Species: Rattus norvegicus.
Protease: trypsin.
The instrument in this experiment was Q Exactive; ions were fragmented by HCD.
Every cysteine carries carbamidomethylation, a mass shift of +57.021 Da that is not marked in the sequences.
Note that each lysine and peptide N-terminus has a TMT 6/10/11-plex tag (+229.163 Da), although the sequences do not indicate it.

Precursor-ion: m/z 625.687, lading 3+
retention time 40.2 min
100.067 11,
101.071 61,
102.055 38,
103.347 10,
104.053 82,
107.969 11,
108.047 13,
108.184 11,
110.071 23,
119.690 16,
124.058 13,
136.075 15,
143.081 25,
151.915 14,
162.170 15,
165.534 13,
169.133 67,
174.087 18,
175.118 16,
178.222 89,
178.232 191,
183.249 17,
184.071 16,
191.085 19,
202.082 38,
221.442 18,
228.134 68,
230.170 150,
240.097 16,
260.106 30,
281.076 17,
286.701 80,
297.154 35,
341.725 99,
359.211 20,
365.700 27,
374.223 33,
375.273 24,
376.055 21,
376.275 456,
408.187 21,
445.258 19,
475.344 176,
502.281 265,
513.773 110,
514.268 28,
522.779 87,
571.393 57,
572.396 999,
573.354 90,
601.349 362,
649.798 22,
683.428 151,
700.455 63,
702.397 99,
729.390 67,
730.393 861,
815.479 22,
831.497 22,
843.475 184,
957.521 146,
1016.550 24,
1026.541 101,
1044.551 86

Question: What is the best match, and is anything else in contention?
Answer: {"GSAGVELNSMQPVK": "confident"}

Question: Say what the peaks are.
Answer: 376.275 -> y1; 475.344 -> y2; 572.396 -> y3; 286.701 -> y3(2+); 700.455 -> y4; 831.497 -> y5; 374.223 -> b2; 445.258 -> b3; 502.281 -> b4; 601.349 -> b5; 730.393 -> b6; 843.475 -> b7; 957.521 -> b8; 1044.551 -> b9; 683.428 -> y4-17; 1026.541 -> b9-18; 573.354 -> a5; 702.397 -> a6; 815.479 -> a7; 1016.550 -> a9; 174.087 -> NS-28 internal; 184.071 -> NS-18 internal; 202.082 -> NS internal; 228.134 -> LN internal; 260.106 -> MQ internal; 101.071 -> immonium Q; 102.055 -> immonium E; 104.053 -> immonium M; 230.170 -> intact tag

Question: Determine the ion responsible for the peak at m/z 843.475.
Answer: m/z 843.475, ion b7, the first 7 residues (GSAGVEL), charge 1+.

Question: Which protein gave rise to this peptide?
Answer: Solute carrier family 2, facilitated glucose transporter member 3 (Slc2a3, Q07647), residues 474 to 487.

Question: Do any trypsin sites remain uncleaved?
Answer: No.